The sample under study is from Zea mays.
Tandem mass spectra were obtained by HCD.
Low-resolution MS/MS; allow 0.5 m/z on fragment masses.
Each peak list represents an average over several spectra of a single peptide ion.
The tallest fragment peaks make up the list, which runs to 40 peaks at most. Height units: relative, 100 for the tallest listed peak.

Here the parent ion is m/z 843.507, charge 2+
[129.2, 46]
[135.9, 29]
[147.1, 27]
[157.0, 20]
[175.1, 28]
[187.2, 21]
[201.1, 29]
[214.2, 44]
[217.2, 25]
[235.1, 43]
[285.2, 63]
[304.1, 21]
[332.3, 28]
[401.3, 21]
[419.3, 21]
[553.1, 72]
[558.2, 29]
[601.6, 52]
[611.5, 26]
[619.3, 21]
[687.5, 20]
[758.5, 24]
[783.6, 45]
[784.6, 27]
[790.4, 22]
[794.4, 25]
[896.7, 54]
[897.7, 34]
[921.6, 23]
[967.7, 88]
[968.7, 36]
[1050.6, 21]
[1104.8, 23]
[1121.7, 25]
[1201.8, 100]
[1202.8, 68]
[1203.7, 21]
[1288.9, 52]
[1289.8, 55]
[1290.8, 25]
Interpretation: VNAISPHAIATPLLLR (prob. 99%)
Mods: none | Intensity explained: 60% | Cleavages seen: 12 of 15
Peak assignments:
mz,ion
175.1,y1
214.2,b2
285.2,b3
401.3,y3
553.1,y10^2
601.6,y11^2
611.5,y5
783.6,y7
784.6,y7+i
790.4,b8
794.4,y15^2
896.7,y8
897.7,y8+i
967.7,y9
968.7,y9+i
1104.8,y10
1201.8,y11
1202.8,y11+i
1288.9,y12